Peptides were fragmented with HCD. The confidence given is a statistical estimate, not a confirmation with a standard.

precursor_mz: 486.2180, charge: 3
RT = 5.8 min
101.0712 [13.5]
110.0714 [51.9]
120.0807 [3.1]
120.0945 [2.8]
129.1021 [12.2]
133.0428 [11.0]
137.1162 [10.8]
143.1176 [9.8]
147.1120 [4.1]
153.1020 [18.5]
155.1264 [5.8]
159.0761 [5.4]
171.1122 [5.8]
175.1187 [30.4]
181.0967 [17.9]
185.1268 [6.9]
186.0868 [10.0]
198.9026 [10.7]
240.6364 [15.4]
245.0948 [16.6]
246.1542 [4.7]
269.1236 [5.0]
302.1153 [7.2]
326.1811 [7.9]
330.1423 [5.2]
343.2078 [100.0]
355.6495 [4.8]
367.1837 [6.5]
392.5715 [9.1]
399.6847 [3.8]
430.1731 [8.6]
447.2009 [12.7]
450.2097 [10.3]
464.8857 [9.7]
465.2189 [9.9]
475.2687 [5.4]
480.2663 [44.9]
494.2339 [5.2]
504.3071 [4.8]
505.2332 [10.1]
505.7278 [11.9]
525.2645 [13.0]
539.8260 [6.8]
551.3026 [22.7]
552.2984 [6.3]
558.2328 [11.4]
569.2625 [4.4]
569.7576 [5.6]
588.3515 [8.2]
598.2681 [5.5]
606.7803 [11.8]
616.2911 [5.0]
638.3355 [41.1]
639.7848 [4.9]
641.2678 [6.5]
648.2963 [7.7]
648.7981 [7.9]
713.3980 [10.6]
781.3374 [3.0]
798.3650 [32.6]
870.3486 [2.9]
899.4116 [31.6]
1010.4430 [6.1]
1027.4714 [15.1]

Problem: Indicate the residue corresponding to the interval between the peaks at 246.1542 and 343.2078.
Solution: With a residue mass of 97.0528, proline (P) matches the gap of 97.0536.

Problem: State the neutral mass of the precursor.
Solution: 1455.632 Da, where the mass equals 3 times (m/z − 1.00728).

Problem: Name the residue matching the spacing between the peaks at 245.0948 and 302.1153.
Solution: The gap equals 57.0205 and corresponds to glycine (G), which has a residue mass of 57.0215.

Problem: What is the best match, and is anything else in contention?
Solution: PM[+15.9949]GQQTC[+57.0215]SAHPAR
Estimated probability: 99%
Other possibilities: -

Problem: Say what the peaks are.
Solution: 101.0712: Imm-Q; 110.0714: Imm-H; 133.0428: Imm-C(cam); 159.0761: int SA; 175.1187: y1; 181.0967: b2-CH4SO; 186.0868: int GQ; 240.6364: y4++; 245.0948: b2; 246.1542: y2; 302.1153: b3; 326.1811: y3-NH3; 343.2078: y3; 399.6847: y7++; 430.1731: b4; 450.2097: y8++; 464.8857: precursor-CH4SO+++; 465.2189: precursor-CH4SO+++ isotope; 480.2663: y4; 494.2339: b5-CH4SO; 505.2332: y9-H2O++; 505.7278: y9-NH3++; 551.3026: y5; 558.2328: b5; 569.2625: y10-H2O++; 569.7576: y10-NH3++; 598.2681: y11-NH3++; 606.7803: y11++; 638.3355: y6; 641.2678: b6-H2O; 781.3374: y7-NH3; 798.3650: y7; 899.4116: y8; 1010.4430: y9-NH3; 1027.4714: y9

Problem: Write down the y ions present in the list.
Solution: y1, y2, y3, y4, y5, y6, y7, y8, y9 and y11.

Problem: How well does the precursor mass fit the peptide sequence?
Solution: The computed m/z is 486.2188; the error is therefore -1.7 ppm.

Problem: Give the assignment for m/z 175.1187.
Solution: The peak at m/z 175.1187 is y1: the last residue (R), charge 1+.